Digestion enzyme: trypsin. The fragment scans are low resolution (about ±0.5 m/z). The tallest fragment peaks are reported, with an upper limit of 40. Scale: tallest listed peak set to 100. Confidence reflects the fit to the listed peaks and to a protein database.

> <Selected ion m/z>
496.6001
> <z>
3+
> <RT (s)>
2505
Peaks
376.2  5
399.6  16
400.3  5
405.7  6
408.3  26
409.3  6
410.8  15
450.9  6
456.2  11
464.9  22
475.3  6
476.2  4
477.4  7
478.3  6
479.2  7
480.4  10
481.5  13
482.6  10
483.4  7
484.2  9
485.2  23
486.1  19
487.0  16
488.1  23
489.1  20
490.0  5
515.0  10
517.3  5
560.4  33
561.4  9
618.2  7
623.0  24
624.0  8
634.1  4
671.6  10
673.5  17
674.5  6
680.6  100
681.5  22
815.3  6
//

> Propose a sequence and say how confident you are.
1. KDSEFAHIAITAGK (confidence 0.99)

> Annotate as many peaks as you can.
y4 = 376.2, y6 = 560.4, y7 = 673.5, y8^2+ = 405.7, y10^2+ = 515.0, y12^2+ = 623.0, y13^2+ = 680.6, b7 = 815.3, b7^2+ = 408.3, b8^2+ = 464.9, b13^2+ or y13-18^2+ = 671.6, y6 M+1 = 561.4, y7 M+1 = 674.5

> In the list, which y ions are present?
y4, y6, y7, y8, y10, y12 and y13.

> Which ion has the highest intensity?
m/z 680.6 is labelled y13^2+, which refers to the last 13 residues (DSEFAHIAITAGK), charge 2+.

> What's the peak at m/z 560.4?
The peak at m/z 560.4 belongs to y6, i.e. the last 6 residues (AITAGK), charge 1+.

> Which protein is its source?
Transcriptional regulator (NCTC8181_00488, A0A7Z7KAA3, Streptococcus agalactiae), residues 102 to 115; it is shared, with other genes numbering 3.